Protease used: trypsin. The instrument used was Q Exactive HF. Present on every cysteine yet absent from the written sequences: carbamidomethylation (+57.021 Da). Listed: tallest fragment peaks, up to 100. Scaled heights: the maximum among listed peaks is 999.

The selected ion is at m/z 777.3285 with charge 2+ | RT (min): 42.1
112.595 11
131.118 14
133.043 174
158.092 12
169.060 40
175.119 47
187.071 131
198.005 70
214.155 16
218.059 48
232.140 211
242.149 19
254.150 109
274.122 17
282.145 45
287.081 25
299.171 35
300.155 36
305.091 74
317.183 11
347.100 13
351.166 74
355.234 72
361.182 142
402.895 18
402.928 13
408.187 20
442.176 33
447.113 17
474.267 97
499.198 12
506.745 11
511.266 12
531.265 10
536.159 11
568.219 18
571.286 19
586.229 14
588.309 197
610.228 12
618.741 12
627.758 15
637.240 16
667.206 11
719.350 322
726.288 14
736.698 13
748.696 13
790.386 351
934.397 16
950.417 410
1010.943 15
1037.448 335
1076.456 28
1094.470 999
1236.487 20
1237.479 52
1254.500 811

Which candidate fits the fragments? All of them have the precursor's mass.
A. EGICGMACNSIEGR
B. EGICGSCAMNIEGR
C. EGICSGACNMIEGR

Pick B, EGICGSCAMNIEGR. Matched b and y ion counts: 10 for A, 14 for B and 11 for C.

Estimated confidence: 99%
Explained peaks: 175.119: y1, 232.140: y2, 361.182: y3, 474.267: y4, 588.309: y5, 719.350: y6, 790.386: y7, 950.417: y8, 1037.448: y9, 1094.470: y10, 1254.500: y11, 627.758: y11^2+, 187.071: b2, 300.155: b3, 158.092: y1-NH3, 571.286: y5-NH3, 1076.456: y10-H2O, 1236.487: y11-H2O, 1237.479: y11-NH3, 169.060: b2-H2O, 282.145: b3-H2O, 442.176: b4-H2O, 499.198: b5-H2O, 586.229: b6-H2O, 218.059: internal CG, 274.122: internal IC, 287.081: internal CGS-H2O, 305.091: internal CGS, 133.043: immonium C(cam)